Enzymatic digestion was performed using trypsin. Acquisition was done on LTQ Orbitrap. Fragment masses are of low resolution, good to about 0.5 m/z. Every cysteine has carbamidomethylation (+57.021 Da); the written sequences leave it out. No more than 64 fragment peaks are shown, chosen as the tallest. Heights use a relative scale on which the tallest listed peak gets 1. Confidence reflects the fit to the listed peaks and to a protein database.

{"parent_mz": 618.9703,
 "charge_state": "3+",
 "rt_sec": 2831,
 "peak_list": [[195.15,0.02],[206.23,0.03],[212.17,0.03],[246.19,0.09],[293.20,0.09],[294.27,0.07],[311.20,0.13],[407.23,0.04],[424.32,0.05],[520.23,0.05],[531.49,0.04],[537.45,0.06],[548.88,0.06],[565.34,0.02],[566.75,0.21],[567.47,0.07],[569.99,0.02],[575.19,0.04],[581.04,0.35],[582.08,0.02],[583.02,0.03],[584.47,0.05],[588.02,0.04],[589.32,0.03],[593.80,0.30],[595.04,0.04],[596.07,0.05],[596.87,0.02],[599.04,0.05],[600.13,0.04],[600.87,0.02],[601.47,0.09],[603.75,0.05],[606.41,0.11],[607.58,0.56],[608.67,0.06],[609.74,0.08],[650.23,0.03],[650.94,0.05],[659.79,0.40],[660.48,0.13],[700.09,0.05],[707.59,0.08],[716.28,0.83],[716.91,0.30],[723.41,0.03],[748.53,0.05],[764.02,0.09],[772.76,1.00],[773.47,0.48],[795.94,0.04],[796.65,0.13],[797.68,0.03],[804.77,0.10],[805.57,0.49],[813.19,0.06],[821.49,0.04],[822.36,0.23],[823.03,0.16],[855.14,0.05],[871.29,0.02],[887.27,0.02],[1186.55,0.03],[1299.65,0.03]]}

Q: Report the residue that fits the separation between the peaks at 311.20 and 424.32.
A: Gap of 113.12 observed, consistent with residue mass 113.08 for leucine or isoleucine (L/I).

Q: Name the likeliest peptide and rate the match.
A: NPVILADACCSRHDVK
Confidence: 0.99

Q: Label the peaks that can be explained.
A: 195.15 [b2-NH3+] | 212.17 [b2+] | 246.19 [y2+] | 293.20 [b3-H2O+] | 311.20 [b3+] | 407.23 [b4-NH3+] | 424.32 [b4+] | 520.23 [b5-NH3+] | 566.75 [y9++] | 581.04 [y15+++] | 601.47 [b11++] | 659.79 [y11++] | 716.28 [y12++] | 764.02 [y13-H2O++] | 772.76 [y13++] | 796.65 [b14-H2O++] | 805.57 [b14++] | 822.36 [y14++] | 855.14 [b15++]